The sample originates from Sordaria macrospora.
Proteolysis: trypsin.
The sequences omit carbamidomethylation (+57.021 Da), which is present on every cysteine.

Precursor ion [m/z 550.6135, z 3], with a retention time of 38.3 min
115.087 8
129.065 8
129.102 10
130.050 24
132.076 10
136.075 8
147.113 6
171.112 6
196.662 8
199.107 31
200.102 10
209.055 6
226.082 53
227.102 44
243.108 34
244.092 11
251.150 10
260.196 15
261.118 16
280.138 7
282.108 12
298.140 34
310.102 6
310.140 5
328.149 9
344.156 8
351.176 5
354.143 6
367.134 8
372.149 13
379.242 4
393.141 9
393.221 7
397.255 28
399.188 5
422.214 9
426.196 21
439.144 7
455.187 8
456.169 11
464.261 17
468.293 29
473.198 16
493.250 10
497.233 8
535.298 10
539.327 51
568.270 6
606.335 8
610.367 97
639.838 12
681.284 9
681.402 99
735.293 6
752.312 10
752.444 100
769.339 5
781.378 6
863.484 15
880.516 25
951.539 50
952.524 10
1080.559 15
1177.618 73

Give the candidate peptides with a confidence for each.
(+42.01)-SNQTPEAQAAAAAHLK
Probability correct: 0.99
Alternative assignments: none close

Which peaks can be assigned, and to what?
129.10 y1-H2O; 130.05 b1; 147.11 y1; 171.11 internal TP-CO; 199.11 internal TP; 200.10 internal AQ; 226.08 b2-H2O; 227.10 internal PE; 243.11 internal NQ; 244.09 b2; 251.15 internal HL; 260.20 y2; 280.14 internal AAH; 298.14 internal PEA; 310.14 internal TPE-H2O; 328.15 internal TPE; 344.16 a3; 351.18 internal AAAH; 354.14 b3-H2O; 372.15 b3; 379.24 y3-H2O; 393.22 internal AAHL; 397.26 y3; 399.19 internal TPEA; 426.20 internal PEAQ; 455.19 b4-H2O; 456.17 b4-NH3; 468.29 y4; 473.20 b4; 497.23 internal PEAQA; 539.33 y5; 568.27 internal PEAQAA; 610.37 y6; 639.84 y13(2+); 681.28 b6-H2O; 681.40 y7; 752.31 b7-H2O; 752.44 y8; 863.48 y9-NH3; 951.54 y10; 1177.62 y12

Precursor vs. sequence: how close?
The calculated m/z comes out at 550.6129, for an error of +1.1 ppm.

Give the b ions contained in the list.
b1, b2, b3 and b4.

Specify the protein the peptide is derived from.
Vps72/YL1 C-terminal domain-containing protein (SMACR_00960, A0A8S8ZVU6), residues 2 to 17.

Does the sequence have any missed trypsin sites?
The peptide contains none.